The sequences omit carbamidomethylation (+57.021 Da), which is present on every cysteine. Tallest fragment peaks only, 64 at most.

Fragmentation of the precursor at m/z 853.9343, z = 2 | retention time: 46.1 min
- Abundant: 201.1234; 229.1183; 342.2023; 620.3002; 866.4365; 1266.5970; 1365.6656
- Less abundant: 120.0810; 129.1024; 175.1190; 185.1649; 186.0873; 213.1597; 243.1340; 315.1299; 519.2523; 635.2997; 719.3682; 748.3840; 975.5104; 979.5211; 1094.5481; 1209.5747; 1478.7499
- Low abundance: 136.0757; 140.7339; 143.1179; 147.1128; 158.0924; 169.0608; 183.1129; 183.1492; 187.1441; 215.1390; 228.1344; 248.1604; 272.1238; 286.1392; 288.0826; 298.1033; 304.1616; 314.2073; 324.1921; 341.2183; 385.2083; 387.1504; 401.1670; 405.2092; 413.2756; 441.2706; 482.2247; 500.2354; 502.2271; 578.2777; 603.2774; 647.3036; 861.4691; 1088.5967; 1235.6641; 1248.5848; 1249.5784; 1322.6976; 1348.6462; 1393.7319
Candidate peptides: {"VQ(deam)LVGDDLFVTNTER": "98%"}
PTMs: deamidation on Q2; Elemental formula: C74H119N19O27; Calculated monoisotopic mass: 1705.8523 Da; Share of listed intensity explained: 82%; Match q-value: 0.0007; Taxon: Tepidanaerobacter acetatoxydans; Precursor neutral mass: 1705.854 Da; Residues whose order the peaks leave open: V1-Q2
Interpreted peaks: 120.0810: immonium F, 158.0924: y1-NH3+, 175.1190: y1+, 185.1649: LV-CO internal, 201.1234: a2+, 213.1597: LV internal, 215.1390: Q(deam)L-CO internal, 229.1183: b2+, 243.1340: Q(deam)L internal, 272.1238: VGD internal, 288.0826: GDD internal, 304.1616: y2+, 314.2073: a3+, 324.1921: b3-H2O+, 342.2023: b3+, 385.2083: LVGD internal, 387.1504: VGDD internal, 401.1670: GDDL internal, 405.2092: y3+, 413.2756: a4+, 441.2706: b4+, 502.2271: y4-NH3+, 519.2523: y4+, 603.2774: y5-NH3+, 620.3002: y5+, 719.3682: y6+, 866.4365: y7+, 979.5211: y8+, 1094.5481: y9+, 1209.5747: y10+, 1248.5848: y11-H2O+, 1249.5784: y11-NH3+, 1266.5970: y11+, 1348.6462: y12-NH3+, 1365.6656: y12+, 1478.7499: y13+

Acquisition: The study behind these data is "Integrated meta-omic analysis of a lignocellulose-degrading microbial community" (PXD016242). Protease for the digest: trypsin. Peptides were fragmented with HCD and the spectra were recorded on Q Exactive.